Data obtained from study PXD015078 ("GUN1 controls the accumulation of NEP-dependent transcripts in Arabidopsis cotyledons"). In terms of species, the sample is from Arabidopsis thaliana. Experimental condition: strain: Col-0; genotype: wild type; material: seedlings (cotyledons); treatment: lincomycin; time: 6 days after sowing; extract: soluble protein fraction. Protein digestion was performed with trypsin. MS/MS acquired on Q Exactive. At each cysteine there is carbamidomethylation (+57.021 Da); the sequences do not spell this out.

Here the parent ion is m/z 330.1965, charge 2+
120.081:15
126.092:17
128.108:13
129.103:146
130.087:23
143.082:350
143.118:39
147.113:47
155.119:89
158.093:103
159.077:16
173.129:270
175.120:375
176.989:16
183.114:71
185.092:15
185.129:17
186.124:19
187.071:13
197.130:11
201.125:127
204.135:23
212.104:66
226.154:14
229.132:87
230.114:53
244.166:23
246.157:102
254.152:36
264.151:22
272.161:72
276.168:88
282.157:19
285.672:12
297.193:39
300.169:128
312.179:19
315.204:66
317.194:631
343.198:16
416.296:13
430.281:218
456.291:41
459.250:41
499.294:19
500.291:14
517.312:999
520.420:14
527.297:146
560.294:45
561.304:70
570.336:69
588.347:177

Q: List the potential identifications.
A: AASLAAR - 0.99

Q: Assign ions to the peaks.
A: {"y(5)": 517.312, "y(3)": 317.194, "y(1)": 175.120, "b(2)": 143.082, "int(SL-CO)": 173.129, "y(4)": 430.281, "y(6)": 588.347, "y(3)-NH3": 300.169, "int(SL)": 201.125, "y(1)-NH3": 158.093, "y(2)": 246.157, "y(2)-NH3": 229.132, "int(ASL)": 272.161, "int(SL-H2O)": 183.114, "y(6)-H2O": 570.336, "a(4)": 315.204, "b(3)-H2O": 212.104, "b(3)": 230.114, "int(ASL-H2O)": 254.152, "y(5)-H2O": 499.294, "int(LA)": 185.129, "b(4)": 343.198, "int(AS)": 159.077, "y(5)-NH3": 500.291, "y(6)-H2O^2+": 285.672}

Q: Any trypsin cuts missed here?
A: Zero.

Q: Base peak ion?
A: m/z 517.312: y(5), the last 5 residues (SLAAR), charge 1+.